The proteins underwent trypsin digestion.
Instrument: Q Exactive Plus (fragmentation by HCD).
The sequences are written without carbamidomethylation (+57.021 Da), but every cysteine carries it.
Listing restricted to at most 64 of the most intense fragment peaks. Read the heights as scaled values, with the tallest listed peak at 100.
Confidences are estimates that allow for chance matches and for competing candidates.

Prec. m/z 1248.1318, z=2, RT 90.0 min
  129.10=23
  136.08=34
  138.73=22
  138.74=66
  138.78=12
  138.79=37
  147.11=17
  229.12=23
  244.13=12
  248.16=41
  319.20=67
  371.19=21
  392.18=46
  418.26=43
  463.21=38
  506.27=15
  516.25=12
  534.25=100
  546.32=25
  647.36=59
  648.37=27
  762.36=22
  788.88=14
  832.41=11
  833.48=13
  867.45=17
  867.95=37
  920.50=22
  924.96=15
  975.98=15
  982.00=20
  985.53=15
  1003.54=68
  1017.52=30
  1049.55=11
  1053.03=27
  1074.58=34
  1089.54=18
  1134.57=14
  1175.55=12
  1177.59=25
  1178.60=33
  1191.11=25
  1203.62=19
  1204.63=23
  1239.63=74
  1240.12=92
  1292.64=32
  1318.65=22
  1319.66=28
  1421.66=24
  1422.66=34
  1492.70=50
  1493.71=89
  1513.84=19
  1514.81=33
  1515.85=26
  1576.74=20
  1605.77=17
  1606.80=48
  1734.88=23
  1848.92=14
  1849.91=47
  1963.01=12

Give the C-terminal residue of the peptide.
Residue: lysine (K).

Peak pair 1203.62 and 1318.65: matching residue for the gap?
The residue mass of aspartate (D) is 115.03, which matches the gap of 115.03.

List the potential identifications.
DLYAALDKIAEDQESSVTQVATK (confidence 99%)

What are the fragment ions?
534.25 b5, 1493.71 y14 M+1, 1239.63 prec-17(2+), 1003.54 b9, 319.20 y3, 1492.70 y14, 392.18 b3, 418.26 y4, 248.16 y2, 463.21 b4, 136.08 imm. Y, 1422.66 y13 M+1, 1074.58 b10, 1178.60 y11 M+1, 1292.64 y12, 1319.66 b12 M+1, 546.32 y5, 1177.59 y11, 1421.66 y13, 129.10 y1-18, 1204.63 b11 M+1, 229.12 b2, 762.36 b7, 1318.65 b12, 920.50 y9, 371.19 internal-AALD, 1203.62 b11, 867.45 y16(2+), 147.11 y1, 1605.77 y15, 985.53 b9-18, 833.48 y8, 244.13 internal-DK, 516.25 b5-18, 1049.55 y10